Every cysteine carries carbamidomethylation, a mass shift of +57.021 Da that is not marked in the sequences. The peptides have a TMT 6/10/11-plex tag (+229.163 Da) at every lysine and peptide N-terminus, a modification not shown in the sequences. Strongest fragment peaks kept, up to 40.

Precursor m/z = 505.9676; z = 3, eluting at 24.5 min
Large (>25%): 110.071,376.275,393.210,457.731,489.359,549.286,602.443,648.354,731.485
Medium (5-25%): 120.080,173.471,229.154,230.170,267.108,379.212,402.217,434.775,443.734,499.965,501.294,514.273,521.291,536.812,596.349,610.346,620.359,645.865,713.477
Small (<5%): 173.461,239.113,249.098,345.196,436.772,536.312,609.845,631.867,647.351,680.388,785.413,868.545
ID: DGFVHELLK (prob. 99%)
Mods: only the fixed ones; Mass error: -3.5 ppm; Explained intensity: 82%; Cleavages seen: 8 of 8; Order taken from the database: none
Interpreted peaks: 110.071 -> imm(H); 120.080 -> imm(F); 230.170 -> whole tag; 239.113 -> HE-CO internal; 249.098 -> HE-H2O internal; 267.108 -> HE internal; 345.196 -> b1; 376.275 -> y1; 393.210 -> b5++; 402.217 -> b2; 434.775 -> y5++; 457.731 -> b6++; 489.359 -> y2; 499.965 -> prec-H2O+++; 514.273 -> b7++; 521.291 -> a3; 549.286 -> b3; 602.443 -> y3; 620.359 -> a4; 648.354 -> b4; 713.477 -> y4-H2O; 731.485 -> y4; 785.413 -> b5; 868.545 -> y5

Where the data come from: The sample material stems from Thermochaetoides thermophila. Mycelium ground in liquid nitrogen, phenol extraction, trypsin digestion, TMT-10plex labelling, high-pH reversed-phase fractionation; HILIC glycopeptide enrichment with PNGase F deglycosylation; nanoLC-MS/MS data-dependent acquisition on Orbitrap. The sample: strain: CGMCC 3.17990; material: mycelium; medium: CCM medium; time: 3 days growth; temperature: 30, 50 and 55 °C mixed in one TMT set; fraction: 3. The protease here was trypsin. Instrument: Q Exactive Plus; fragmentation: HCD.